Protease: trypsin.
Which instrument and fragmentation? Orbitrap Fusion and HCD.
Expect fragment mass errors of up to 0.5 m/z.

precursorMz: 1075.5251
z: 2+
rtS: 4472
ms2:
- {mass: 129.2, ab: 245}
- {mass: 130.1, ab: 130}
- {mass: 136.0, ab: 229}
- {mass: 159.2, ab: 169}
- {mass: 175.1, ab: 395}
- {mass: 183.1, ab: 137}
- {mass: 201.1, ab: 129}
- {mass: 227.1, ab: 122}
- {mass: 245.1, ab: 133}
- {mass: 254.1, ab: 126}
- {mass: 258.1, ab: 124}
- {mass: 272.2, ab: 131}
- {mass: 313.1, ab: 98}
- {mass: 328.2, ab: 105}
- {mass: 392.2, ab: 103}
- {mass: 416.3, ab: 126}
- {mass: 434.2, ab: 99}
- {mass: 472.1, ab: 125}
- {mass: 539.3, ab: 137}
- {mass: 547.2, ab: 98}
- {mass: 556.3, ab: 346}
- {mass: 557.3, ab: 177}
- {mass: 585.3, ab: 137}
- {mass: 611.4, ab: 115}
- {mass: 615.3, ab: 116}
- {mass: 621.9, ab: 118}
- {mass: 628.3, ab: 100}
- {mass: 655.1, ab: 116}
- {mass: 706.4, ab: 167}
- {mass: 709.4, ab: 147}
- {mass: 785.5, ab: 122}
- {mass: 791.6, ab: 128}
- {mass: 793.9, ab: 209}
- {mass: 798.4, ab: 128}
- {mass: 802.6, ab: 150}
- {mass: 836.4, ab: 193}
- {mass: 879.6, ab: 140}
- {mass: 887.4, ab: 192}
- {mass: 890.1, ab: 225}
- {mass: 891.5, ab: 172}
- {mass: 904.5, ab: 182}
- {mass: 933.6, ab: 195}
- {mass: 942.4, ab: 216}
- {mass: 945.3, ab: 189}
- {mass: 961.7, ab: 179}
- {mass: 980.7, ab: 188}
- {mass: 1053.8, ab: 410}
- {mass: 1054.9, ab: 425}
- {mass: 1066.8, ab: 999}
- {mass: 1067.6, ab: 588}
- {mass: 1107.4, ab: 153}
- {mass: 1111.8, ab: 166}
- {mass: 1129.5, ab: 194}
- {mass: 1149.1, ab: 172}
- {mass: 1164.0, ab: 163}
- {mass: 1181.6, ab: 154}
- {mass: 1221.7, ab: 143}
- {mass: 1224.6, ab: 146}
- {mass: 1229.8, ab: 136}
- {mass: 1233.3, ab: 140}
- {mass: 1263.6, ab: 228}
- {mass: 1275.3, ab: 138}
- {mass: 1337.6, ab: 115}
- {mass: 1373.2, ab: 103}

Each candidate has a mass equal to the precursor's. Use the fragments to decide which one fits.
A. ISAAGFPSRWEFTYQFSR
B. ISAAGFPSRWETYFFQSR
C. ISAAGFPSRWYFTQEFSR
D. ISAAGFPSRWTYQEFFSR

Candidate D. The matched b and y ions number 9 for A, 9 for B, 9 for C and 12 for D.

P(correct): 99%
Fragment assignments:
imm. Y: 136.0
imm. W: 159.2
y1: 175.1
b2-H2O: 183.1
b2: 201.1
y2-NH3: 245.1
b3-H2O: 254.1
b3: 272.2
y3-NH3: 392.2
y4-NH3: 539.3
b6: 547.2
y4: 556.3
y12^2+: 802.6
b9: 887.4
y14^2+: 904.5
p-H2O^2+: 1066.8
y9: 1263.6
b12: 1337.6